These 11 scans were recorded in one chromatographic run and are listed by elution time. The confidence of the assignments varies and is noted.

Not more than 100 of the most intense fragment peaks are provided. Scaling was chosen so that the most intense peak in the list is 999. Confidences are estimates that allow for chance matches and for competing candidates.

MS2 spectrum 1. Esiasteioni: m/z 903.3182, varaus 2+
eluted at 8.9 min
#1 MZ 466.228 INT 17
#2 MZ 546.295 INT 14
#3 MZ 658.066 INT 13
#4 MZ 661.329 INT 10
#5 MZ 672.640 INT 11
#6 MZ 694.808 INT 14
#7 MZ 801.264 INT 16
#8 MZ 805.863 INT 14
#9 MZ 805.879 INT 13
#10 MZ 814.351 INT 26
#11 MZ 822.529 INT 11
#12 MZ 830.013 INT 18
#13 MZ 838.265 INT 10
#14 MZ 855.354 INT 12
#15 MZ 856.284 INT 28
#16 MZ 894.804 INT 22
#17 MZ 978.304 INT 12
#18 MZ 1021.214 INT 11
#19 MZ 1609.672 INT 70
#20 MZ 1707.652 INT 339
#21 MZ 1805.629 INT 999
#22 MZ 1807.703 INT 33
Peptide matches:
1. [-17.0265]-QKPES[+79.9663]DDDS[+79.9663]DRENK (prob. 90%)
Matched intensity: 63%
Backbone bonds with an ion: 4 of 13
Protein match: Protein IWS1 homolog (IWS1, Q96ST2)
Protein positions: 325-338
Taxon: Homo sapiens
Peak identities:
466.228: b4
546.295: y4
661.329: y5
894.804: p-NH3++
978.304: b8
1805.629: p

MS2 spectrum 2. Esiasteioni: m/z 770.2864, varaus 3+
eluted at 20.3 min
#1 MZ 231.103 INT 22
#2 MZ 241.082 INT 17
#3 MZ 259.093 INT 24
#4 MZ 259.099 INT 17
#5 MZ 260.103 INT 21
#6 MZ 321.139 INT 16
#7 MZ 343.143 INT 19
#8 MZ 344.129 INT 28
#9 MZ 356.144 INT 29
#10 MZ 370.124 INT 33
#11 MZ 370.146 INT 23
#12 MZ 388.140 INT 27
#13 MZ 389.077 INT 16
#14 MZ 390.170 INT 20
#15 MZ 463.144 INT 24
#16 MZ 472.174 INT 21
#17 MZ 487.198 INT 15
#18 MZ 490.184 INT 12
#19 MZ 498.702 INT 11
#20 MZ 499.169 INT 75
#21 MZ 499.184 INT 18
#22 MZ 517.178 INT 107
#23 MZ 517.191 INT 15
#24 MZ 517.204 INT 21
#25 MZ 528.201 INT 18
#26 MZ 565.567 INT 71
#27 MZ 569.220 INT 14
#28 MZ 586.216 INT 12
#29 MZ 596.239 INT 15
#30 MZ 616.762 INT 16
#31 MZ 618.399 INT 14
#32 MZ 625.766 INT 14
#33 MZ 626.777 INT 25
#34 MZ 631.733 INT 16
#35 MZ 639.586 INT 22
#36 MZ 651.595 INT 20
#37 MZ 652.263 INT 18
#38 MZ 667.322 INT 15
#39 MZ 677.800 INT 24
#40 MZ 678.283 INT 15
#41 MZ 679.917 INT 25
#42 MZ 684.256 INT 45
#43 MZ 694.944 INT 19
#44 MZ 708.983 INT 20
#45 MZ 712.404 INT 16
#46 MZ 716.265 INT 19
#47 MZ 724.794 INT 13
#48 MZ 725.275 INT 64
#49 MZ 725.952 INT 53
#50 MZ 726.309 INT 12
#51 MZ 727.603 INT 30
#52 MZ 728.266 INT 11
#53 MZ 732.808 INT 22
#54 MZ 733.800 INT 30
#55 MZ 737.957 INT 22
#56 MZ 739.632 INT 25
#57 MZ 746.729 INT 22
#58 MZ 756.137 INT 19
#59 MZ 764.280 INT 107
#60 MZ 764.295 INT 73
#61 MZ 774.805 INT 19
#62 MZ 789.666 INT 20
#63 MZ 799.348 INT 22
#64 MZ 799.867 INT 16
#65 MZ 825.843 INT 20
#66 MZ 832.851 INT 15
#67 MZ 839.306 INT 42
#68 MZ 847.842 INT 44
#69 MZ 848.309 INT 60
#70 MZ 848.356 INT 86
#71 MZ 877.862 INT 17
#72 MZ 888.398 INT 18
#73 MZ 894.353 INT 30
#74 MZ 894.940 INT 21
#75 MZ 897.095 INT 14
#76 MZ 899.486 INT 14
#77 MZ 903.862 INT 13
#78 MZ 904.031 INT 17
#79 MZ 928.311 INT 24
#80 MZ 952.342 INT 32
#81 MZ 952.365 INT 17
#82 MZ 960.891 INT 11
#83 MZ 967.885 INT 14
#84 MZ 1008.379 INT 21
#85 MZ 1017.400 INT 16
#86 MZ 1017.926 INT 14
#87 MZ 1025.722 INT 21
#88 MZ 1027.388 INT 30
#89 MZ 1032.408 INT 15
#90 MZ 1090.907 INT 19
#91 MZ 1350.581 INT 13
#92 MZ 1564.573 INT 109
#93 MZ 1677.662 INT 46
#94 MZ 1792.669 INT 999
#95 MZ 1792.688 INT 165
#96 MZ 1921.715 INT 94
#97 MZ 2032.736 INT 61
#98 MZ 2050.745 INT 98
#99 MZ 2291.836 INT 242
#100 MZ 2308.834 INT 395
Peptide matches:
1. EEEEPMDTSS[+79.9663]VTHTEHY[+79.9663]K (prob. 20%)
2. EEEEPMDTSSVT[+79.9663]HTEHY[+79.9663]K (prob. 20%)
3. EEEEPMDTS[+79.9663]SVTHTEHY[+79.9663]K (prob. 15%)
4. EEEEPMDTSS[+79.9663]VTHT[+79.9663]EHYK (prob. 10%)
Peak identities for the leading candidate:
241.082: b2-H2O
259.093: b2
344.129: internal PMD
356.144: internal EEP
370.124: b3-H2O
370.146: y5-H2O++
388.140: b3
499.169: b4-H2O
517.178: b4
625.766: y10-H3PO4++
684.256: y16+++
716.265: y11-H2O++
725.275: y11++
733.800: y12-H3PO4++
764.280: p-H2O+++
839.306: y13-H2O++
847.842: y14-H3PO4++
848.309: y13++
894.353: y6
1564.573: y12
1792.669: y14
1921.715: y15
2032.736: y16-H2O
2050.745: y16
2308.834: p

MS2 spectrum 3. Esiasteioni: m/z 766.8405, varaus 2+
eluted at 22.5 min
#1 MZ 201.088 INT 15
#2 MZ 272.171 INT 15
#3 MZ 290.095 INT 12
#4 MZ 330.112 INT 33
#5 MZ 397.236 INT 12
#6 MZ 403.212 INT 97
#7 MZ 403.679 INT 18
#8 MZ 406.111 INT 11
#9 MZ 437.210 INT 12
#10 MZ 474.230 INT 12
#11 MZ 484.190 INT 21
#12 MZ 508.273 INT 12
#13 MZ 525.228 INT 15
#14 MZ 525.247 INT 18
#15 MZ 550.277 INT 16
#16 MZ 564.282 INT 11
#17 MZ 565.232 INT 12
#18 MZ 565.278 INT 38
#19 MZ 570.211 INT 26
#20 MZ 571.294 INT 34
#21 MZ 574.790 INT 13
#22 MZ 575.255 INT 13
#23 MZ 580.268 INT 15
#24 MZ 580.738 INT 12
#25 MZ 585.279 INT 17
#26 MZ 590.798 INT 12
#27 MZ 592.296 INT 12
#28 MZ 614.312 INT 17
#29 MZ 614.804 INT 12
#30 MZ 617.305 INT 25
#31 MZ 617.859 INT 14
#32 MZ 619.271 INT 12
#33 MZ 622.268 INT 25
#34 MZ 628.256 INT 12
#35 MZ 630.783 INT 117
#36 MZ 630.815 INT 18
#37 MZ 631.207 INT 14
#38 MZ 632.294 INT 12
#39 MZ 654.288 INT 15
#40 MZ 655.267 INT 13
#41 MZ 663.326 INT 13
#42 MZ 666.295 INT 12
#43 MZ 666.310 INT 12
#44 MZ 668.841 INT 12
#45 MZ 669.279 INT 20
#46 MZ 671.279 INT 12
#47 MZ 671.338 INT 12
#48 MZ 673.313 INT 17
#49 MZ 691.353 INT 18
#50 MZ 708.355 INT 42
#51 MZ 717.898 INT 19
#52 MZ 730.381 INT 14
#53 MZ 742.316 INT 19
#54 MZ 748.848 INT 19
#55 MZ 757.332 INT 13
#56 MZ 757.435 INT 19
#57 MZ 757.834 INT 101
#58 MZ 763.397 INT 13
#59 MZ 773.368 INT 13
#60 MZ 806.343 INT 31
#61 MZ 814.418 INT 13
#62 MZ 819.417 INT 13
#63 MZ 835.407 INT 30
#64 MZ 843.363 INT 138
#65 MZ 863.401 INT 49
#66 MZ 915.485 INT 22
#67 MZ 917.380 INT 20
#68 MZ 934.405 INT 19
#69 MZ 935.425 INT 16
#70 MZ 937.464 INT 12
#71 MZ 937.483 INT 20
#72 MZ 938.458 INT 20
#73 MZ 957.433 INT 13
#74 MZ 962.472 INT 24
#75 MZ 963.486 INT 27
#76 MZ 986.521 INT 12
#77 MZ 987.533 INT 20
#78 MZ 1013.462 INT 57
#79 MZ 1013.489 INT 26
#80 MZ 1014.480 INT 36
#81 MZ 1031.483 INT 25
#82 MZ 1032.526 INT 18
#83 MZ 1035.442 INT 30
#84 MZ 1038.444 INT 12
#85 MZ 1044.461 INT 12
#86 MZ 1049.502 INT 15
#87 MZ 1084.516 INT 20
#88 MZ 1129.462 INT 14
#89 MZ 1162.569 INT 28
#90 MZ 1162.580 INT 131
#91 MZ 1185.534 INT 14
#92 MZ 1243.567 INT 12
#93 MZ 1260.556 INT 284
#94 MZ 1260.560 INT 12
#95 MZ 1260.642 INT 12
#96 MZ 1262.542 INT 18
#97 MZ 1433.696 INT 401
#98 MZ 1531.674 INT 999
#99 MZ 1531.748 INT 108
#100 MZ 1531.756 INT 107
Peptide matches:
1. MESTAGITTTTS[+79.9663]PR (prob. 65%)
2. MESTAGITTTT[+79.9663]SPR (prob. 5%)
3. MESTAGITTT[+79.9663]TSPR (prob. 5%)
4. MESTAGITT[+79.9663]TTSPR (prob. 5%)
Protein match: RB1-inducible coiled-coil protein 1 (RB1CC1, Q8TDY2)
Protein positions: 656-669
Taxon: Homo sapiens
Peak identities for the leading candidate:
272.171: y2
330.112: b3-H2O
742.316: y6
757.834: p-H2O++
843.363: y7
915.485: y9-H3PO4
986.521: y10-H3PO4
1013.462: y9
1084.516: y10
1185.534: y11
1260.560: b13-H3PO4

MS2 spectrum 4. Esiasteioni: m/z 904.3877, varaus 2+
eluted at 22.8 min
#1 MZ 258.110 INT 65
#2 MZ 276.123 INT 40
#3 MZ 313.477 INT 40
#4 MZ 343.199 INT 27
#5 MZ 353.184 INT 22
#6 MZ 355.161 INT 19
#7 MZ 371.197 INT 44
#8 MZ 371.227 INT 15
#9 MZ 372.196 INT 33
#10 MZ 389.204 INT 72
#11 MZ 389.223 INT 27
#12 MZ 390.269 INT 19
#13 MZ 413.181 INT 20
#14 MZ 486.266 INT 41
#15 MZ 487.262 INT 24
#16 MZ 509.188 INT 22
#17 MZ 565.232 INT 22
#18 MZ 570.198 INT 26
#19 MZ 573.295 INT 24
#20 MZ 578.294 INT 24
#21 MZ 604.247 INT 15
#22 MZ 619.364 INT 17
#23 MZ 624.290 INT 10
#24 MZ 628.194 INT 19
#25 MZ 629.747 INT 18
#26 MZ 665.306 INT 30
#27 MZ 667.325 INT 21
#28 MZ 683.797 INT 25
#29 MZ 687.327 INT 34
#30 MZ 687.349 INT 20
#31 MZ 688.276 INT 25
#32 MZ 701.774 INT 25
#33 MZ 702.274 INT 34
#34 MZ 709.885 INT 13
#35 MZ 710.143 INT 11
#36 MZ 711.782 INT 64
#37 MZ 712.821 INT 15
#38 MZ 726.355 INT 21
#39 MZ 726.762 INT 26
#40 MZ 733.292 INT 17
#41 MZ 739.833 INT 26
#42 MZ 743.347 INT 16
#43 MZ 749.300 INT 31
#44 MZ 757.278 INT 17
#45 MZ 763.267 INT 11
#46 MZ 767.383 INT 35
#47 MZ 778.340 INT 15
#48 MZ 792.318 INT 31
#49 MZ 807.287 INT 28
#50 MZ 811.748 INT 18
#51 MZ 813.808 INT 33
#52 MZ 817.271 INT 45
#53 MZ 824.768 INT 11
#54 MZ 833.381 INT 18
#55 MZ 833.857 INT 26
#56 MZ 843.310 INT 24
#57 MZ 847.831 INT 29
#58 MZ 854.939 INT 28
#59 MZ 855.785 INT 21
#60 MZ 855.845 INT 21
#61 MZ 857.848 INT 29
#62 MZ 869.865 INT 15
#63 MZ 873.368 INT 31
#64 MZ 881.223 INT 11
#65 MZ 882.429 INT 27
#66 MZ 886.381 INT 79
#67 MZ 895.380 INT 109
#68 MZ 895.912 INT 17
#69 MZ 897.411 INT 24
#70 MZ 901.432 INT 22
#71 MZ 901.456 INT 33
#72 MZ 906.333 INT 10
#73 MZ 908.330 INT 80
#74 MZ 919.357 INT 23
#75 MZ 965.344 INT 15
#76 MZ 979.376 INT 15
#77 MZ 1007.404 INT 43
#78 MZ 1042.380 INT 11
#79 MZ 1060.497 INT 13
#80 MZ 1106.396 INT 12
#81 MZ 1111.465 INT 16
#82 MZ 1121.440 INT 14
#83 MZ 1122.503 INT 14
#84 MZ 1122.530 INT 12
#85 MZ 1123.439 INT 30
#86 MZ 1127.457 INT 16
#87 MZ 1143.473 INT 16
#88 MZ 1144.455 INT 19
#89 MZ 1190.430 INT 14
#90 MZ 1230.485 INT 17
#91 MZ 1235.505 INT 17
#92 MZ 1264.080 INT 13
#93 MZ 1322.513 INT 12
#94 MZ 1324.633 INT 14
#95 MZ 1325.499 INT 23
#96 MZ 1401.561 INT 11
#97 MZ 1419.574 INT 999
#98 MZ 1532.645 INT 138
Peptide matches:
1. SSTIPSNNVY[+79.9663]SGGSMAR (prob. 99%)
Matched intensity: 52%
Backbone bonds with an ion: 9 of 16
Protein match: Serine/threonine-protein kinase MARK1 (MARK1, Q9P0L2)
Protein positions: 485-501
Taxon: Homo sapiens
Peak identities:
258.110: b3-H2O
276.123: b3
371.197: b4-H2O
389.204: b4
413.181: internal PSNN
573.295: b6
665.306: y7
687.327: b7
701.774: y13-NH3++
702.274: y13-NH3++ iso1
882.429: b9-H2O
895.380: p-H2O++
908.330: y8
1007.404: y9
1121.440: y10
1143.473: b10
1230.485: b11
1235.505: y11
1322.513: y12
1401.561: y13-H2O
1419.574: y13
1532.645: y14

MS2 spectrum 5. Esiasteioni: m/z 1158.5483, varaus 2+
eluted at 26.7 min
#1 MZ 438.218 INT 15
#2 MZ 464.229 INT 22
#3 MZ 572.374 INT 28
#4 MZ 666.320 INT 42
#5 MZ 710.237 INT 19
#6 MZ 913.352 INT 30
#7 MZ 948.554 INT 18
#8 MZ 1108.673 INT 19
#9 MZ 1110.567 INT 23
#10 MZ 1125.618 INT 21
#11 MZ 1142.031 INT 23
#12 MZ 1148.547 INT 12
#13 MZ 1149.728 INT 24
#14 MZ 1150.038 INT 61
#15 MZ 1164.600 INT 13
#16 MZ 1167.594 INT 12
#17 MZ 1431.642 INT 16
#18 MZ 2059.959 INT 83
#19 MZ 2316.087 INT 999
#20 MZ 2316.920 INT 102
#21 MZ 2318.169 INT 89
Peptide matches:
1. QQPQPSQTES[+79.9663]PQEAQIIQAK (prob. 50%)
2. QQPQPSQT[+79.9663]ESPQEAQIIQAK (prob. 10%)
Peak identities for the leading candidate:
464.229: b4-H2O
572.374: y5
666.320: b6
1125.618: y10
1150.038: p-NH3++
2059.959: y18
2316.087: p

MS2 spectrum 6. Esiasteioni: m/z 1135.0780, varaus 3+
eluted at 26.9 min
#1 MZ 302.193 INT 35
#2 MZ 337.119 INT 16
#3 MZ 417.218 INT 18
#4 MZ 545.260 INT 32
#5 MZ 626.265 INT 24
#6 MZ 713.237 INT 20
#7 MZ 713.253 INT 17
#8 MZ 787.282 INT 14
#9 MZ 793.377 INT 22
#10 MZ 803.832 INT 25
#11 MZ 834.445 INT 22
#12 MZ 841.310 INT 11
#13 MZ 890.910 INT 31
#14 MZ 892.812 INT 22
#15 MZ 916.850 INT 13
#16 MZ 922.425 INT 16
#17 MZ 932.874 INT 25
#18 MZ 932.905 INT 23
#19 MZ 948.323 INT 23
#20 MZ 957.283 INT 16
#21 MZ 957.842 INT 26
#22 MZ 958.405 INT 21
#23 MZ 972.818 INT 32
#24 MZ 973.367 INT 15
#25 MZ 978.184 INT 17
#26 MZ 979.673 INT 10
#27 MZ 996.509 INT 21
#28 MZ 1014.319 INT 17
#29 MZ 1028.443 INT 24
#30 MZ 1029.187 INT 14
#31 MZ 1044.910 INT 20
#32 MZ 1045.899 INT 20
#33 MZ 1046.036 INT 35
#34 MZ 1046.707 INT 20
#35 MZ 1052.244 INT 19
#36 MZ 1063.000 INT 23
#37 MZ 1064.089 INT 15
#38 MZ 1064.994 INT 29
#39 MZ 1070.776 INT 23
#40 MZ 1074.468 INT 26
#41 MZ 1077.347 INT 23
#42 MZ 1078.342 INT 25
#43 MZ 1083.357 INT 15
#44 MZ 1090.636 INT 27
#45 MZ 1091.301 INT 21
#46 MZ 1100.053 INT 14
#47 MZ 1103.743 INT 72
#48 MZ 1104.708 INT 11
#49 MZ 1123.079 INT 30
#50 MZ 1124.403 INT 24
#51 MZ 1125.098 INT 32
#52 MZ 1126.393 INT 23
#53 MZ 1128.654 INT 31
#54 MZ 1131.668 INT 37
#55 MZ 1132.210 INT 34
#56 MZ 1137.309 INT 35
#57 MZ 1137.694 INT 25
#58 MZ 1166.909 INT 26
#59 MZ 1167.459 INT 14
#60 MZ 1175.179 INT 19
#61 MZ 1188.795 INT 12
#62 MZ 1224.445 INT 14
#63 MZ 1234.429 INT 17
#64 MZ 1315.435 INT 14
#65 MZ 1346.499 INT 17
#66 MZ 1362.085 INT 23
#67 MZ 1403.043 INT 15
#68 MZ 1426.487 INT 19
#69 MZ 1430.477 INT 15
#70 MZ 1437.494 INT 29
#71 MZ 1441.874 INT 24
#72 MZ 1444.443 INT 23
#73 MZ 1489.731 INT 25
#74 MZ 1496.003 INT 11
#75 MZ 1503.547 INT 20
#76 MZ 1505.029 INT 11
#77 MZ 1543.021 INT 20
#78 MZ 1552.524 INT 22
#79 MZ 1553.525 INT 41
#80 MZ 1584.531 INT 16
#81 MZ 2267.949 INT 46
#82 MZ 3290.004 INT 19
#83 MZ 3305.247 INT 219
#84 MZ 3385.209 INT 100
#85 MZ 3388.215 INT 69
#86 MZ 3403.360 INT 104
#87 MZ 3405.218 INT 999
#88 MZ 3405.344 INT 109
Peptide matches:
1. DLGHPVEEEDELES[+79.9663]GDQEDEDDES[+79.9663]EDPGK (prob. 90%)
Matched intensity: 6%
Backbone bonds with an ion: 7 of 28
Protein match: General vesicular transport factor p115 (USO1, O60763)
Protein positions: 929-957
Taxon: Homo sapiens
Peak identities:
545.260: y5
841.310: y7
973.367: y9-H3PO4
1044.910: b18++
1077.347: y18++
1224.445: b21++
1315.435: y11
1346.499: b23++
1426.487: y12-H2O
1444.443: y12
1543.021: b26-H2O++

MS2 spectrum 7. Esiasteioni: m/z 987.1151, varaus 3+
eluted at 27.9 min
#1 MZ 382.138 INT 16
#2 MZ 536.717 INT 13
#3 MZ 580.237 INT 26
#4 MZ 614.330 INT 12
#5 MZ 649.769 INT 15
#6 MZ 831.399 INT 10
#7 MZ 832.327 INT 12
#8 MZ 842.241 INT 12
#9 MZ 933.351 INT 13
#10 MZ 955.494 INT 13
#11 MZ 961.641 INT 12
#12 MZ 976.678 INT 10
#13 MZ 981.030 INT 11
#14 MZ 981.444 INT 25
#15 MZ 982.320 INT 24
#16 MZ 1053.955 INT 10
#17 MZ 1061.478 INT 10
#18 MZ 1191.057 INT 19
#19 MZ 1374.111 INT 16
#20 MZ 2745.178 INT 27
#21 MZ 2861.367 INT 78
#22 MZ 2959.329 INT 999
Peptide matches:
1. TLS[+79.9663]PTPASATAPTSQGIPTSDEEST[+79.9663]PKK (prob. 25%)
2. TLS[+79.9663]PTPASATAPTSQGIPTSDEES[+79.9663]TPKK (prob. 15%)
3. TLS[+79.9663]PTPASATAPTSQGIPTS[+79.9663]DEESTPKK (prob. 10%)
Peak identities for the leading candidate:
382.138: b3
580.237: b5
649.769: y11++
981.444: p-NH3+++
2745.178: y26
2959.329: p

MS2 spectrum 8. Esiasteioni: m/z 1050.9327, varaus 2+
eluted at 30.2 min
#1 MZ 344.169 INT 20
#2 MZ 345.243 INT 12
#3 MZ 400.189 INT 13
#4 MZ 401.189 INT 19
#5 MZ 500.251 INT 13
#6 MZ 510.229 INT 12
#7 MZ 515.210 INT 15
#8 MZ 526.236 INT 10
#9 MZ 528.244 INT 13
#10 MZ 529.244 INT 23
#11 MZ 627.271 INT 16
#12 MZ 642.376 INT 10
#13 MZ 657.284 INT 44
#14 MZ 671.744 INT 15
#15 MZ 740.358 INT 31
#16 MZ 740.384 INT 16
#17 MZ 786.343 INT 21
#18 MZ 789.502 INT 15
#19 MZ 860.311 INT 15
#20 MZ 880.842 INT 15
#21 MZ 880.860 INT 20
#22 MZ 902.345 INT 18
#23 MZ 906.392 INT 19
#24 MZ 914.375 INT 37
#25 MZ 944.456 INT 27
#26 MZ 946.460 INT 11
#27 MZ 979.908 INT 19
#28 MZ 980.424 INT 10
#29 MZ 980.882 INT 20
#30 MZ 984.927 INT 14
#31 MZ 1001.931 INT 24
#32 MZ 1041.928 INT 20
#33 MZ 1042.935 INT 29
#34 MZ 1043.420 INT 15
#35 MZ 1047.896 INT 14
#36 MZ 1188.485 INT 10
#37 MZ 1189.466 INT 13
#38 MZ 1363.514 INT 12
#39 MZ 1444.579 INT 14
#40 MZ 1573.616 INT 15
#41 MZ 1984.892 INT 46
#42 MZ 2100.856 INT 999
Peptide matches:
1. AAEAGGAEEQY[+79.9663]GFLTT[+79.9663]PTK (prob. 75%)
2. AAEAGGAEEQY[+79.9663]GFLTTPT[+79.9663]K (prob. 15%)
3. AAEAGGAEEQY[+79.9663]GFLT[+79.9663]TPTK (prob. 5%)
Protein match: Microtubule-associated protein 1B (MAP1B, P46821)
Protein positions: 1052-1070
Taxon: Homo sapiens
Peak identities for the leading candidate:
400.189: b5
510.229: b7-H2O
526.236: y4
528.244: b7
627.271: y5
642.376: y6-H3PO4
657.284: b8
740.358: y6
914.375: b10
944.456: y8
979.908: y17++
1001.931: p-H3PO4++
1041.928: p-H2O++
1444.579: y11
1573.616: y12
2100.856: p

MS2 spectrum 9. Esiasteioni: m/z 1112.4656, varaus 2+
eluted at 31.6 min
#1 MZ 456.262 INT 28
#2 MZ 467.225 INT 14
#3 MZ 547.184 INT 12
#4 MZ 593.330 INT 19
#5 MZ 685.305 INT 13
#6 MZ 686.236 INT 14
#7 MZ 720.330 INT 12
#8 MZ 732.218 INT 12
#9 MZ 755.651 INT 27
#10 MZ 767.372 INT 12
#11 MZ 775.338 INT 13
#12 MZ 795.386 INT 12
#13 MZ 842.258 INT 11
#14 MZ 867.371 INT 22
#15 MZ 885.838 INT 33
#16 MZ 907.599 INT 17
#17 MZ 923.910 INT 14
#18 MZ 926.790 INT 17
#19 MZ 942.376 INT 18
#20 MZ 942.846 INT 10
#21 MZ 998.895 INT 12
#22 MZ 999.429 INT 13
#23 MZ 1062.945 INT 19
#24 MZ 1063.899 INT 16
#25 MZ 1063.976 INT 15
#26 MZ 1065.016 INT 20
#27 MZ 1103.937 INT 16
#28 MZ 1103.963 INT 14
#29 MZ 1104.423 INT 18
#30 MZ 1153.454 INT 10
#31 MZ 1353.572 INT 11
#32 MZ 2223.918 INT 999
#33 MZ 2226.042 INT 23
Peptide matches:
1. LNINPEDGM[+15.9949]ADY[+79.9663]SDPSYVK (prob. 55%)
2. LNINPEDGM[+15.9949]ADYS[+79.9663]DPSYVK (prob. 5%)
Peak identities for the leading candidate:
593.330: y5
795.386: y7
998.895: y17++
1103.937: p-NH3++
1153.454: y9
2223.918: p

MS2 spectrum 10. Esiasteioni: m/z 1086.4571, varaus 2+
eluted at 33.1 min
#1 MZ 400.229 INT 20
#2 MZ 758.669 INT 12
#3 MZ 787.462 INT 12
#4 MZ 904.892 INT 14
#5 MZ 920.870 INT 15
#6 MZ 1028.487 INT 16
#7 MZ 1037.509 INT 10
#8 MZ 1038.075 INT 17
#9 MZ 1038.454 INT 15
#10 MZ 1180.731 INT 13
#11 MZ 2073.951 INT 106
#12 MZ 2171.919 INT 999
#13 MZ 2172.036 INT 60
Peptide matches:
1. GGLNT[+79.9663]PLHESDFSGVT[+79.9663]PQR (prob. 20%)
2. GGLNTPLHES[+79.9663]DFSGVT[+79.9663]PQR (prob. 10%)
3. GGLNT[+79.9663]PLHESDFS[+79.9663]GVTPQR (prob. 10%)
4. GGLNT[+79.9663]PLHES[+79.9663]DFSGVTPQR (prob. 10%)
Peak identities for the leading candidate:
400.229: y3
2171.919: p

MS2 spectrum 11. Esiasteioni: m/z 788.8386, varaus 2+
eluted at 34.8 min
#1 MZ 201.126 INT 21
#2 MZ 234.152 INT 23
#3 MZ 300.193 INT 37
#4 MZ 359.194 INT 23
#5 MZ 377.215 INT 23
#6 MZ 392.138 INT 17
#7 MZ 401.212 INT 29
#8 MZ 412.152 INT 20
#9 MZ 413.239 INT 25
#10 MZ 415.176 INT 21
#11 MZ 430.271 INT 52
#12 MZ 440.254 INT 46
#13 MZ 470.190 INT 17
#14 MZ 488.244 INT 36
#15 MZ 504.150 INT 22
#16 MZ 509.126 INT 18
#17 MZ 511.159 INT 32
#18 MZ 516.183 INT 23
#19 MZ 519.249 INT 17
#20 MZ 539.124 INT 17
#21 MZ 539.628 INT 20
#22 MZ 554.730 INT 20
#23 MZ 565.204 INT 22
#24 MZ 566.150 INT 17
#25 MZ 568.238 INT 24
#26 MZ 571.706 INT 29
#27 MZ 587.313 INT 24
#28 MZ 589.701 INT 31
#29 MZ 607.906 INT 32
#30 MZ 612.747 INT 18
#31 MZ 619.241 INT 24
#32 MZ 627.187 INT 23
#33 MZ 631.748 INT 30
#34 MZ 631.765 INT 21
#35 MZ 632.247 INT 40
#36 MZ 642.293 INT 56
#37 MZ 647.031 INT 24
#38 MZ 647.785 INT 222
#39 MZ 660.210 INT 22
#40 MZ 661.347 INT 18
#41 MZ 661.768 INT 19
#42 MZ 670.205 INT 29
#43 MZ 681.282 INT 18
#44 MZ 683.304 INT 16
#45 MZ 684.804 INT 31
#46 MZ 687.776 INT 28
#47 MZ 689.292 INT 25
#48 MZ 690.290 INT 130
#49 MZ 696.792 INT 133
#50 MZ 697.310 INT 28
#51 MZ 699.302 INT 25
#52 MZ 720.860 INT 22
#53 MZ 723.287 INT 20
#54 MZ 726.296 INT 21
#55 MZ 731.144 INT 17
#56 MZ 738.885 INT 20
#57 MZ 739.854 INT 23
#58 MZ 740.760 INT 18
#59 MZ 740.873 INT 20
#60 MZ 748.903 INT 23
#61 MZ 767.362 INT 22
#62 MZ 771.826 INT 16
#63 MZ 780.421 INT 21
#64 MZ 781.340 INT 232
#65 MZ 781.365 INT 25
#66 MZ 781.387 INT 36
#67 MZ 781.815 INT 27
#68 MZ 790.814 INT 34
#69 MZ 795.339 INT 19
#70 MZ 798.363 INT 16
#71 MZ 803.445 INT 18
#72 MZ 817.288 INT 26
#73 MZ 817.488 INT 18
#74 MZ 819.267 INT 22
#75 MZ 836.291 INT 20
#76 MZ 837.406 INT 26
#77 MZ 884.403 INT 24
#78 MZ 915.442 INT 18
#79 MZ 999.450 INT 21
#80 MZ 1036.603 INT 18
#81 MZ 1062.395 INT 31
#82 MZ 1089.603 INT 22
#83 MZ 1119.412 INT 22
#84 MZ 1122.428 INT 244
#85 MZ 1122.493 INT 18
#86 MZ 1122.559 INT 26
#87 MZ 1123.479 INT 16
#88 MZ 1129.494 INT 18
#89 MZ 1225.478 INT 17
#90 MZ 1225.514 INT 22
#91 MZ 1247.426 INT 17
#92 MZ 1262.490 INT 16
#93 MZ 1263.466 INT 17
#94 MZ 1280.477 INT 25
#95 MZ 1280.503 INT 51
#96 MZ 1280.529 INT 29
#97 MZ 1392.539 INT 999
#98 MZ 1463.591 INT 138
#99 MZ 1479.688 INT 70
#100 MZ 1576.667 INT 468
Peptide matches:
1. LAPS[+79.9663]EDELTC[+57.0215]FSK (prob. 90%)
Matched intensity: 43%
Backbone bonds with an ion: 5 of 12
Protein match: Activating transcription factor 7-interacting protein 1 (ATF7IP, Q6VMQ6)
Protein positions: 442-454
Taxon: Homo sapiens
Peak identities:
509.126: internal PS[+79.9663]ED
642.293: y5
647.785: y11-H3PO4++
683.304: y12-H3PO4++
687.776: y11-H2O++
723.287: y12-H2O++
739.854: p-H3PO4++
837.406: b8-H3PO4
884.403: y7
999.450: y8
1392.539: y11
1463.591: y12
1576.667: p

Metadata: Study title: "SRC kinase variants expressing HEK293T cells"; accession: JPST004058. Sample source (organism): Homo sapiens. Experimental condition: strain: HEK293T; material: cell lysate; extract: TiO2 phosphopeptide enrichment. Proteolytic enzyme: trypsin.